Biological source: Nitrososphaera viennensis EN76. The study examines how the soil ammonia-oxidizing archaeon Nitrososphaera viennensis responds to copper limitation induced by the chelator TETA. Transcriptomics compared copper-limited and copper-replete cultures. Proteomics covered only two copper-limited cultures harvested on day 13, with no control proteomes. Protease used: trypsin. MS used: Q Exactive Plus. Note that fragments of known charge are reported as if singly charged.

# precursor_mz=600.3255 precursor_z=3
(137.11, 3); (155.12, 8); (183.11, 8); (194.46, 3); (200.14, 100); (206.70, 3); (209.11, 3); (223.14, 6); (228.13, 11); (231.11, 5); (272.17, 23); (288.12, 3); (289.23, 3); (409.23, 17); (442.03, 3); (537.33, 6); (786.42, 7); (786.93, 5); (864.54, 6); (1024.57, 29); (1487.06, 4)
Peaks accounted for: 200.14 [a(2)], 228.13 [b(2)], 272.17 [y(2)], 409.23 [y(3)], 537.33 [y(4)], 786.42 [y(13)++], 864.54 [y(7)], 1024.57 [y(8)]
Top candidate: NIFTDALC(+57.02)TLLKHPR
Match probability: 90%
PTMs: carbamidomethylation on C8; Theoretical neutral mass: 1797.9560 Da; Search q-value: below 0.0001; Protein match: Putative iron (Metal) dependent repressor, DtxR family (NVIE_007560, A0A060HE87); Residues: 123-137; Neutral mass: 1797.955 Da